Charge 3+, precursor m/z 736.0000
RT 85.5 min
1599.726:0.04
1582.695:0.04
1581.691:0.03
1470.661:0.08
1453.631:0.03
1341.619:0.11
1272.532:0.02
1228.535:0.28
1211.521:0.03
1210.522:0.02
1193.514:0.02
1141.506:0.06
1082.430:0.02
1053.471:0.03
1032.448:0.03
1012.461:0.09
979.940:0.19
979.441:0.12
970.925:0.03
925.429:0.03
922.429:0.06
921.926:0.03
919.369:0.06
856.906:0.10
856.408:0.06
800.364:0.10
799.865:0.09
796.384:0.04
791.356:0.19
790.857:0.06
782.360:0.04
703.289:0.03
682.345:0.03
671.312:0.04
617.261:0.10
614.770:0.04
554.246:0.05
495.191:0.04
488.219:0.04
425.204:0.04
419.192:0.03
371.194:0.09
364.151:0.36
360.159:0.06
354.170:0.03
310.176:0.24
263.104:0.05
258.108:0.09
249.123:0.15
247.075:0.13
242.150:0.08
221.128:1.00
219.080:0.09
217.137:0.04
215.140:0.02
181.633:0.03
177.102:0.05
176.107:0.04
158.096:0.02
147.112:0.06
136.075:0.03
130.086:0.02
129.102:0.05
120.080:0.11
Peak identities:
y1 +K: 147.11
y2 +Y: 310.18
y3 +D: 425.20
y4 +E: 554.25
y5 +K: 682.35
y6 +N: 796.38
y7 +E: 925.43
y8 +S: 1012.46
y9 +E: 1141.51
y10 +S: 1228.54
y10^2+: 614.77
y11 +I: 1341.62
y11^2+: 671.31
y12 +E: 1470.66
y13^2+ +Q: 799.87
y14^2+ +I: 856.41
y15^2+ +M: 921.93
y16^2+ +D: 979.44
b2 +TF: 249.12
b3 +D: 364.15
b4 +M: 495.19
y1-H2O: 129.10
y1-NH3: 130.09
y10-H2O: 1210.52
y12-NH3: 1453.63
y13-NH3: 1581.69
y13-H2O^2+: 790.86
y13-NH3^2+: 791.36
y16-NH3^2+: 970.93
a2: 221.13
int DM-CO: 219.08
int IQ: 242.15
int DM: 247.08
int QE: 258.11
int FD: 263.10
int DMI: 360.16
int IQE: 371.19
int DMIQ: 488.22
imm F: 120.08
imm Y: 136.08
y13^2+ 13C: 800.36
y14^2+ 13C: 856.91
y15^2+ 13C: 922.43
y16^2+ 13C: 979.94
y10-H2O 13C: 1211.52
y13-NH3 13C: 1582.70
Proposed sequence: TFDMIQEISESENKEDYK (0.99)
Mods: none
Precursor error: -0.1 ppm
Explained intensity: 88%
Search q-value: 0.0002
Order not shown by the fragments: T1-F2

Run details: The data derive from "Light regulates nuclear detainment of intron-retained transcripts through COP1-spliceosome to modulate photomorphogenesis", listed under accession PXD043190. Species sampled: Arabidopsis thaliana. Conditions of this sample: genotype: DCS3 overexpression (HA tag); treatment: immunoprecipitation bait DCS3 (HA tag). The protein sample was treated with trypsin for digestion. Instrument: Orbitrap Fusion, HCD.